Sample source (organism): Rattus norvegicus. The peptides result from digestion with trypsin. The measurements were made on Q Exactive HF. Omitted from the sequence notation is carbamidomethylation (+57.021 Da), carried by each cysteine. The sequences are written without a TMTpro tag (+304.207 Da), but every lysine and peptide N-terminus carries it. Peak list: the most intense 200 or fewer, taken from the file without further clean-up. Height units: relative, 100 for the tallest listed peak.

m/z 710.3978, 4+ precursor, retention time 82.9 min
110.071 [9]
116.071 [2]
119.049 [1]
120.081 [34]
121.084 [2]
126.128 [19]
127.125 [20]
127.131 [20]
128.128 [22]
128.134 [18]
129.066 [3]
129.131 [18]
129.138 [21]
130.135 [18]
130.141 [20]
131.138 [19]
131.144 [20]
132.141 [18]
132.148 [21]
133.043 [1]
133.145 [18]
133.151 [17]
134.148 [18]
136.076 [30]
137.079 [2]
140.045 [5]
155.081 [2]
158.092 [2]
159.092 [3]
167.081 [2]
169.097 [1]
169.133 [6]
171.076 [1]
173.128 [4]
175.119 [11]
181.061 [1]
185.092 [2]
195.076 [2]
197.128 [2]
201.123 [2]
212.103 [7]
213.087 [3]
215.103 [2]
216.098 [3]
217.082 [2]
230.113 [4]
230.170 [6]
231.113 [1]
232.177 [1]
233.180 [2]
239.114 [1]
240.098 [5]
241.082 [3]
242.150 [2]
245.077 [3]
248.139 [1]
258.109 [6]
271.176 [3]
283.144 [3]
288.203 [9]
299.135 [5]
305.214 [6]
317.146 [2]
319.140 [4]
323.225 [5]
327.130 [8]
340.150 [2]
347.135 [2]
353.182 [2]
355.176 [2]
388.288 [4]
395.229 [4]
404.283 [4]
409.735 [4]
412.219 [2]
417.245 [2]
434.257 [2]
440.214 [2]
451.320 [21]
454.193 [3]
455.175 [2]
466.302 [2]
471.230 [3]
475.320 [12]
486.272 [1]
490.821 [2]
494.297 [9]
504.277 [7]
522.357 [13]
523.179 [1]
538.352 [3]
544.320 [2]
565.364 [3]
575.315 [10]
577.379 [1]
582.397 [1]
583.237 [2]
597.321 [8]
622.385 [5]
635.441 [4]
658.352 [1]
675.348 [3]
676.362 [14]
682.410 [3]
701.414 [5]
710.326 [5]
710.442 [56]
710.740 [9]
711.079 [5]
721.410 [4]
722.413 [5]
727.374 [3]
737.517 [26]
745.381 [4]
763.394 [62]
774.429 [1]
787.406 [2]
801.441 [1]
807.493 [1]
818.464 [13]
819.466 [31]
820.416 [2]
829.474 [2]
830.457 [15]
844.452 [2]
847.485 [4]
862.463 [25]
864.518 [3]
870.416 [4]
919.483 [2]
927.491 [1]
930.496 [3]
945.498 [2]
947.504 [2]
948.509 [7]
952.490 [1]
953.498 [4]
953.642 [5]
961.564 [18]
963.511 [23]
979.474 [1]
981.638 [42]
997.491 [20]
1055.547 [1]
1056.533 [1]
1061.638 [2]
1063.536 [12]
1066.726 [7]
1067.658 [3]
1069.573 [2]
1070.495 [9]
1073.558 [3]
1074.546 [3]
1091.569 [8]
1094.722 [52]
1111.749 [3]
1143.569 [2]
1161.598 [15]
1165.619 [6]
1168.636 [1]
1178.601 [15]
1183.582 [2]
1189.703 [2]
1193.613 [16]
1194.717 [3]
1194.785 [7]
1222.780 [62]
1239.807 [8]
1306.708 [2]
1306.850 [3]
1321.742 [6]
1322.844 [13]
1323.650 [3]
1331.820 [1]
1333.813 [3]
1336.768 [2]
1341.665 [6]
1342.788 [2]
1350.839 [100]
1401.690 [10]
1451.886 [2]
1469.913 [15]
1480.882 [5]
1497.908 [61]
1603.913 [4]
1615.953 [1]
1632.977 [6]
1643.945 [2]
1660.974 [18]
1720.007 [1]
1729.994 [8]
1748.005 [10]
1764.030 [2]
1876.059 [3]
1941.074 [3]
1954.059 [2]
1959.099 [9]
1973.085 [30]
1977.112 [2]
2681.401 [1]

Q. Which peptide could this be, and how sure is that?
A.
  KPFLQQFYSQTVSTASELR | near certain

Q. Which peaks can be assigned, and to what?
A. {"120.081": "imm. F", "121.084": "imm. F+i", "126.128": "reporter", "127.125": "reporter", "127.131": "reporter", "128.128": "reporter", "128.134": "reporter", "129.131": "reporter", "129.138": "reporter", "130.135": "reporter", "130.141": "reporter", "131.138": "reporter", "131.144": "reporter", "132.141": "reporter", "132.148": "reporter", "133.145": "reporter", "133.151": "reporter", "134.148": "reporter", "136.076": "imm. Y", "137.079": "imm. Y+i", "158.092": "y1-NH3", "173.128": "int. TV-CO", "175.119": "y1", "201.123": "int. TV", "212.103": "int. QT-H2O", "216.098": "int. SQ", "217.082": "int. SE", "230.113": "int. QT", "242.150": "int. LQ", "271.176": "y2-NH3", "288.203": "y2", "299.135": "int. SQT-H2O", "305.214": "tag ion", "317.146": "int. SQT", "417.245": "y3", "486.272": "y4-H2O", "504.277": "y4", "575.315": "y5", "658.352": "y6-H2O", "676.362": "y6", "737.517": "b1", "745.381": "y7-H2O", "763.394": "y7", "844.452": "y8-H2O", "862.463": "y8", "945.498": "y9-H2O", "953.642": "a3", "963.511": "y9", "981.638": "b3", "1066.726": "a4", "1073.558": "y10-H2O", "1074.546": "y10-NH3", "1091.569": "y10", "1094.722": "b4", "1178.601": "y11", "1194.785": "a5", "1222.780": "b5", "1322.844": "a6", "1323.650": "y12-H2O", "1333.813": "b6-NH3", "1341.665": "y12", "1350.839": "b6", "1469.913": "a7", "1480.882": "b7-NH3", "1497.908": "b7", "1632.977": "a8", "1643.945": "b8-NH3", "1660.974": "b8", "1720.007": "a9", "1729.994": "b9-H2O", "1748.005": "b9", "1876.059": "b10", "1959.099": "b11-H2O", "1977.112": "b11"}